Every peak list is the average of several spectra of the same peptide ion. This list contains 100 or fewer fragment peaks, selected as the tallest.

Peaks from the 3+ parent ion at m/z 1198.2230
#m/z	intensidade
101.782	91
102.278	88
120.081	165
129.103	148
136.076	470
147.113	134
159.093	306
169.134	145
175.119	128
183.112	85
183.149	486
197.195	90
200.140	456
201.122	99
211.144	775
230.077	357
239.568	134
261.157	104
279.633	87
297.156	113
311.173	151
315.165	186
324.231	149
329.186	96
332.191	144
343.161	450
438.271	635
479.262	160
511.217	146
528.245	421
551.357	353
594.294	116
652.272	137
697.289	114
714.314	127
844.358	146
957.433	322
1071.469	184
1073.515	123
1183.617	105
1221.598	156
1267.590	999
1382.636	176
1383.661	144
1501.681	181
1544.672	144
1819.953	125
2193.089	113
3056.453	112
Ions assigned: 147.113 y1 +K | 332.191 y3 +NA | 479.262 y4 +F | 594.294 y5 +D | 957.433 y8 +TDF | 1071.469 y9 +N | 1267.590 y11 +PV | 1382.636 y12 +N(deam) | 230.077 b2 +ND | 343.161 b3 +I | 528.245 b5 +NA | 714.314 b6 +W | 129.103 y1-H2O | 200.140 y2-H2O | 201.122 y2-NH3 | 511.217 b5-NH3 | 697.289 b6-NH3 | 844.358 b7-NH3 | 2193.089 b19-H2O | 315.165 a3 | 183.149 PL-CO internal | 211.144 PL internal | 311.173 PVN internal | 324.231 PLL internal | 438.271 PLLN internal | 551.357 PLLNL internal | 120.081 immonium F | 136.076 immonium Y | 159.093 immonium W | 1383.661 y12 isotope
Possible sequences:
1) NDINAWFGYDDSVPLLNLYN(deam)PVNTDFDFNAK - low
2) NDINAWFGYDDSVPLLN(deam)LYNPVNTDFDFNAK - very low

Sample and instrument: The sample was prepared from Escherichia coli. Fragmented using HCD.